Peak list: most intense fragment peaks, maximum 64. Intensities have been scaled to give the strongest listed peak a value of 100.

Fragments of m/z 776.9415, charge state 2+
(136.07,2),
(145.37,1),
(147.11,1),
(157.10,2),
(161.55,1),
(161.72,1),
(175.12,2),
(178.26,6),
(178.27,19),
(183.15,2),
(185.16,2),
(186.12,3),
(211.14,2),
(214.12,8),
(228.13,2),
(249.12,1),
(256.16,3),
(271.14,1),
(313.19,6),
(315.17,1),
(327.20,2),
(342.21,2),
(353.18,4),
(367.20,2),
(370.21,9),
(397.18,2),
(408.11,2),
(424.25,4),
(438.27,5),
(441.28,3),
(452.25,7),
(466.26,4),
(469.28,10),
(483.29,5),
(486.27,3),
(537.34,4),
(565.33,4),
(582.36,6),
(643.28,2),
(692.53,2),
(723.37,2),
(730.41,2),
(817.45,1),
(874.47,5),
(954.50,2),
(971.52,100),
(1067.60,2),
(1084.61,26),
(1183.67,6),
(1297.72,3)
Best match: GVVNVLPGSGSLIGQR
Confidence: 99%
Molecular formula: C67H117N21O21 | Monoisotopic mass: 1551.8733 Da | Explained intensity: 77% | Cleavages seen: 9 of 15 | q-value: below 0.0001 | From protein: formyltetrahydrofolate dehydrogenase (ALDH1L1, A0A8I5MZM1) | Protein positions: 681-696 | Observed mass: 1551.868 Da
Peak labels:
175.12  y1+
730.41  y7+
817.45  y8+
874.47  y9+
971.52  y10+
486.27  y10++
1084.61  y11+
1183.67  y12+
1297.72  y13+
157.10  b2+
256.16  b3+
370.21  b4+
469.28  b5+
582.36  b6+
954.50  y10-NH3+
353.18  b4-NH3+
452.25  b5-NH3+
565.33  b6-NH3+
342.21  a4+
441.28  a5+
183.15  int(LP-CO)
186.12  int(VN-CO)
211.14  int(LP)
214.12  int(VN)
313.19  int(VVN)
327.20  int(NVL)
424.25  int(NVLP)

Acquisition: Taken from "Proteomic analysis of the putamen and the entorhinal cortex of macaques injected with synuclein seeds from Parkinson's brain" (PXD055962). Recorded for this sample: organism: Papio (baboon). enzyme=trypsin. Instrument used: Orbitrap Fusion Lumos. Fragmentation used: HCD.